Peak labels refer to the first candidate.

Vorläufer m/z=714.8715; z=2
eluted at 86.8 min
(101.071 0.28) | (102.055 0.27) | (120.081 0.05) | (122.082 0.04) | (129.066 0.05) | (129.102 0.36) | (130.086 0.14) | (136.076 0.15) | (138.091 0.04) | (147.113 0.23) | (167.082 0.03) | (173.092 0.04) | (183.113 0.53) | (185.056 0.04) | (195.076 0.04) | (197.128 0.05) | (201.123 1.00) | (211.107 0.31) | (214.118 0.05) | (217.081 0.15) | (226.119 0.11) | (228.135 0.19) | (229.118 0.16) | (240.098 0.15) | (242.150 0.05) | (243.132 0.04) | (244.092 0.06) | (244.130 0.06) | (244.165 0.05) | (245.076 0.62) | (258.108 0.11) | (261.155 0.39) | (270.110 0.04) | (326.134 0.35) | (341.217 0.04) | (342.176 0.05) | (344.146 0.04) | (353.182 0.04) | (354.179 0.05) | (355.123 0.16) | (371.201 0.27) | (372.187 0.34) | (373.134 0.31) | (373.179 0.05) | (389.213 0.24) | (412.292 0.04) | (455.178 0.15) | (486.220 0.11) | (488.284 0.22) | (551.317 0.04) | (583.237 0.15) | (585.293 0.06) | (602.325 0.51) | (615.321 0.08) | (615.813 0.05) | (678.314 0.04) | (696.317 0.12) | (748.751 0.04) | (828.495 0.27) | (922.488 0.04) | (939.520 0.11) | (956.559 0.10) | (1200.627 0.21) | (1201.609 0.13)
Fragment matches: 201.12 -> a2; 245.08 -> int(DE); 602.33 -> y5; 261.16 -> y2; 129.10 -> y1-H2O; 326.13 -> b3-H2O; 372.19 -> y3-NH3; 373.13 -> int(DEQ); 211.11 -> b2-H2O; 101.07 -> imm Q; 371.20 -> y3-H2O; 828.50 -> y7; 102.06 -> a1; 389.21 -> y3; 147.11 -> y1; 488.28 -> y4; 1200.63 -> y10; 228.14 -> int(LN); 355.12 -> int(DEQ-H2O); 229.12 -> b2; 217.08 -> int(DE-CO); 455.18 -> b4-H2O; 583.24 -> b5-H2O; 240.10 -> int(EQ-H2O); 130.09 -> y1-NH3; 696.32 -> b6-H2O; 486.22 -> int(DEQI); 939.52 -> y8-NH3; 258.11 -> int(EQ); 956.56 -> y8; 244.13 -> y2-NH3; 585.29 -> y5-NH3; 214.12 -> int(NV); 342.18 -> int(NVQ); 242.15 -> int(QI); 344.15 -> b3; 341.22 -> int(ILN)
Putative IDs: {"EVDEQILNVQNK": 0.99}
Formula: C60H101N17O23
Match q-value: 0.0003

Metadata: Proteolysis was carried out with trypsin. Tandem mass spectra were obtained on Orbitrap Fusion.